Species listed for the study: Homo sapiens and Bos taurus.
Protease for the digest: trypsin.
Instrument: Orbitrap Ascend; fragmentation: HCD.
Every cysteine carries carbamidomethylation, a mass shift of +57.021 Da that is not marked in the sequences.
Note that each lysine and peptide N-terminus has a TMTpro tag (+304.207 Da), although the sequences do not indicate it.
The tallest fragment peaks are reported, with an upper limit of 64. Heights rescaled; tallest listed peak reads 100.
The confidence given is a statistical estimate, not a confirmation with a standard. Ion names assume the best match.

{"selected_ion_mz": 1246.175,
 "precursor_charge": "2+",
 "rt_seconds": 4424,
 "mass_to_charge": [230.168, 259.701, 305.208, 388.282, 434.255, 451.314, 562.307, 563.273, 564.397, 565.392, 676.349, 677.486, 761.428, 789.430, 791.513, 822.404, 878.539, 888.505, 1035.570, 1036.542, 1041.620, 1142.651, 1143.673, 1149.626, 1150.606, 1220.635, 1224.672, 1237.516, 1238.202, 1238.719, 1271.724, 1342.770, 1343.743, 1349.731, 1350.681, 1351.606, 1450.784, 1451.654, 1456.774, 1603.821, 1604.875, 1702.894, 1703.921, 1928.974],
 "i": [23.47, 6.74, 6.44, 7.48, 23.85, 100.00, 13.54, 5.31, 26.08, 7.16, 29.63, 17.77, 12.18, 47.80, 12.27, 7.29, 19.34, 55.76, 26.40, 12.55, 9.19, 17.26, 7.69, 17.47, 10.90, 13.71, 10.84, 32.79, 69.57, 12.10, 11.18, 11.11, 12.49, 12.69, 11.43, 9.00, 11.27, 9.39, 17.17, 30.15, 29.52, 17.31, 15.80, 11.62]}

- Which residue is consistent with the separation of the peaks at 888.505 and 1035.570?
  The distance between the peaks is 147.065, which fits the residue mass of phenylalanine (F), 147.068.

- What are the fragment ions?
  434.255 b_1; 451.314 y_1; 562.307 b_2; 564.397 y_2; 676.349 b_3; 677.486 y_3; 789.430 b_4; 791.513 y_4; 878.539 y_5; 888.505 b_5; 1035.570 b_6; 1041.620 y_6; 1142.651 y_7; 1149.626 b_7; 1220.635 b_8; 1271.724 y_8; 1342.770 y_9; 1456.774 y_10; 1603.821 y_11; 1702.894 y_12

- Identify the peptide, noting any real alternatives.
  EQNIVFNAETYSNLIK, firm, 99%

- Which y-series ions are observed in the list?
  y1, y2, y3, y4, y5, y6, y7, y8, y9, y10, y11 and y12.

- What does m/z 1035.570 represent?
  Peak at m/z 1035.570, assigned b_6: the first 6 residues (EQNIVF), charge 1+.